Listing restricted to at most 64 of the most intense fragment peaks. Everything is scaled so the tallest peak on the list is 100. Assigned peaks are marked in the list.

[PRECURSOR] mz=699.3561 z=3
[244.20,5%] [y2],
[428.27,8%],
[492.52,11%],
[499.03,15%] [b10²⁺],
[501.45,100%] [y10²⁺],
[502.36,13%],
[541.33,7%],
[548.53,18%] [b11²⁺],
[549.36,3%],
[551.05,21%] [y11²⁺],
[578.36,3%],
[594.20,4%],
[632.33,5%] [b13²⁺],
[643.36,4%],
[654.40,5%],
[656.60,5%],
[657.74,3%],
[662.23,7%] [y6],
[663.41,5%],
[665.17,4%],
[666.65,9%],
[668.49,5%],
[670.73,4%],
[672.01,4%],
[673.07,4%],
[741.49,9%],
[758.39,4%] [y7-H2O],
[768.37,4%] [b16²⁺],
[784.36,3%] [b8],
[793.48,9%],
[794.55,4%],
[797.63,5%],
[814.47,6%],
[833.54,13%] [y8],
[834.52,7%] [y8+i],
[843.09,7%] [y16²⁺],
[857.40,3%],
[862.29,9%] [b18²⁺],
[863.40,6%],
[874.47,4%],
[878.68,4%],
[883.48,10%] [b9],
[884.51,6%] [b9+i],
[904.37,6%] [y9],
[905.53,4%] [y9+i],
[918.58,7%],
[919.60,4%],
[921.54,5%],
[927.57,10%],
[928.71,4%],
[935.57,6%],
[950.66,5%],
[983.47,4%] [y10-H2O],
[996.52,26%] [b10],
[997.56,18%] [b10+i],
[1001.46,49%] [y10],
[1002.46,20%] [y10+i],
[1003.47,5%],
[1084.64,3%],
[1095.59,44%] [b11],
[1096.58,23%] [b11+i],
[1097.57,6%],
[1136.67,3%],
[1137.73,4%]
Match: VGAIAPC(+57.02)DVIVPAGNTGMEPK
How sure: 0.99
Could also be: none in contention
Precursor error: +1.1 ppm; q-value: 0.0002; Observed mass: 2095.046 Da

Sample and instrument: The sample was prepared from Trypanosoma cruzi Dm28c. Sample details: strain: Dm28c; genotype: wild type. The digestion used trypsin. Instrument of acquisition: LTQ Orbitrap XL ETD. MS2 resolution: low (0.5 m/z tolerance).